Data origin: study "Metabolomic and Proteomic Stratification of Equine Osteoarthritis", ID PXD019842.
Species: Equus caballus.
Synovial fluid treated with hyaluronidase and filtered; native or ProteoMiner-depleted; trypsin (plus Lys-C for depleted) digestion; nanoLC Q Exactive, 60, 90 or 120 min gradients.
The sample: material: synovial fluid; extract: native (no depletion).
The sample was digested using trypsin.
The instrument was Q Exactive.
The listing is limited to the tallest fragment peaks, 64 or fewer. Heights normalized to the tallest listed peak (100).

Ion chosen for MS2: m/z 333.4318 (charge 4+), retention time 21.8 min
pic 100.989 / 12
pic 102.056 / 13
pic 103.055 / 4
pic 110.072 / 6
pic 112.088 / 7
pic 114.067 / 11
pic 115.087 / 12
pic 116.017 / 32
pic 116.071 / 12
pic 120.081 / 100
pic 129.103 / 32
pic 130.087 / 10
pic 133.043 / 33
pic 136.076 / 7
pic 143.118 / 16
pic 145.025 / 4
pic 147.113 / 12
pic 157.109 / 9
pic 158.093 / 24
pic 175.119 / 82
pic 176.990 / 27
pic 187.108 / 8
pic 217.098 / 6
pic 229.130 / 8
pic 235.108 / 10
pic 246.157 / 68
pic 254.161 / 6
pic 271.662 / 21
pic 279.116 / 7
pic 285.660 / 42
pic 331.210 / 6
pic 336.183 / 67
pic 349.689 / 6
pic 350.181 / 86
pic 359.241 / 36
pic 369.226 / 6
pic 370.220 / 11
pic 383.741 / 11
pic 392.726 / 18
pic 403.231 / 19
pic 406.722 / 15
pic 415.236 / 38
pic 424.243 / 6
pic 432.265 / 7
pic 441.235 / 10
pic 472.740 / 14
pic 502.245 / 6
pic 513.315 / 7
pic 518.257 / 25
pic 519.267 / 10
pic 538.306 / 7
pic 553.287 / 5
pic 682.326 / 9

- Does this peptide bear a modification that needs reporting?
  Yes, record carbamidomethylation on C7.

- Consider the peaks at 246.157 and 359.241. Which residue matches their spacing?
  The difference is 113.084, which corresponds to leucine or isoleucine (L/I), residue mass 113.084.

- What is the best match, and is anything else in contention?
  RRQEELC(cam)LAR - secure, 99%

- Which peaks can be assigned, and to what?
  immonium E at 102.056; immonium R-NH3 at 112.088; immonium C(cam) at 133.043; b2++ at 157.109; y1-NH3 at 158.093; y1 at 175.119; y2-NH3 at 229.130; y2 at 246.157; b4++ at 285.660; b5++ at 350.181; y3 at 359.241; b6++ at 406.722; b3-NH3 at 424.243; y4-NH3 at 502.245; y4 at 519.267; b4-NH3 at 553.287; b5-NH3 at 682.326

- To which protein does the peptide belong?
  Retinol-binding protein 4 (RBP4, Q28369), residues 172 to 181 (not unique: other genes encoding it, 1).

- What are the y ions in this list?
  y1, y2, y3 and y4.

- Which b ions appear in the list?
  b2, b4, b5 and b6.